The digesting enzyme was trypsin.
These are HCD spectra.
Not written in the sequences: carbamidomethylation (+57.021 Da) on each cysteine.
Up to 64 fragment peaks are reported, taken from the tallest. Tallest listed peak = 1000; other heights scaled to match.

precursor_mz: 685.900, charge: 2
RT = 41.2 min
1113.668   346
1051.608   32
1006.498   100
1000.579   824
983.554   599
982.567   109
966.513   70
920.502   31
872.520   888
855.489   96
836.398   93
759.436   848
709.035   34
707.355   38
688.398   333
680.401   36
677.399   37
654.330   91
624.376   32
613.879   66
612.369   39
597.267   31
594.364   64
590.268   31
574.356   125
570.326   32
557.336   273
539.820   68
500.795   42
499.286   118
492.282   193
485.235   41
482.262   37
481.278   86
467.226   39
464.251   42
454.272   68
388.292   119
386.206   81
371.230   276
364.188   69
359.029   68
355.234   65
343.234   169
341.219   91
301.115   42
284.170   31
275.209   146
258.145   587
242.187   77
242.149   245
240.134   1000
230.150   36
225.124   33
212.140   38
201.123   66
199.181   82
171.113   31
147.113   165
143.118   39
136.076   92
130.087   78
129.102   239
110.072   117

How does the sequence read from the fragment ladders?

Charge 2+ and m/z 685.900 put the neutral mass of the precursor at 1369.785 Da.

y-ion series, C-terminus onward, starting at 19.018 (water plus a proton):
y1 147.113: +128.095 = K
y2 275.209: +128.096 = K
y3 388.292: +113.083 = L/I
y? 574.356: +186.064 = maybe W, or A + D, or E + G; order not shown
y? 688.398: +114.042 = N
y? 759.436: +71.038 = A
y? 872.520: +113.084 = L/I
y? 1000.579: +128.059 = Q
y? 1113.668: +113.089 = L/I
Subtract the last y ion from the whole peptide (MH+): 257.12 = maybe A + W, or E + K; order not shown

b series, read from the N-terminus, beginning at a proton (1.007):
b? 258.145: +257.138 = maybe E + K, or R + T; order not shown
b? 371.230: +113.085 = L/I
b? 499.286: +128.056 = Q
b? 612.369: +113.083 = L/I

That gives <257.138>LQLAN<186.064>LKK; these steps do not settle the rest. Mass does not tell L from I, so L stands for either.

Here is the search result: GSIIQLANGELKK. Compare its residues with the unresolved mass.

GSI accounts for the 257.138 gap (calc. 257.138).
GE accounts for the 186.064 gap (calc. 186.064).
The peptide's calculated mass is 1369.793 Da.

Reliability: firm, 99%
Fragment matches: y1-H2O at 129.102; y1-NH3 at 130.087; y1 at 147.113; internal SI at 201.123; a3 at 230.150; b3-H2O at 240.134; internal IQ at 242.149; internal LK at 242.187; b3 at 258.145; y2 at 275.209; internal NGE at 301.115; a4 at 343.234; internal IIQ at 355.234; b4 at 371.230; y3 at 388.292; b5-H2O at 481.278; b5-NH3 at 482.262; y9-NH3++ at 492.282; b5 at 499.286; y9++ at 500.795; y10++ at 557.336; y5 at 574.356; b6-H2O at 594.364; b6 at 612.369; y11++ at 613.879; p-NH3++ at 677.399; y6 at 688.398; y7 at 759.436; y8-NH3 at 855.489; y8 at 872.520; y9-H2O at 982.567; y9-NH3 at 983.554; y9 at 1000.579; y10 at 1113.668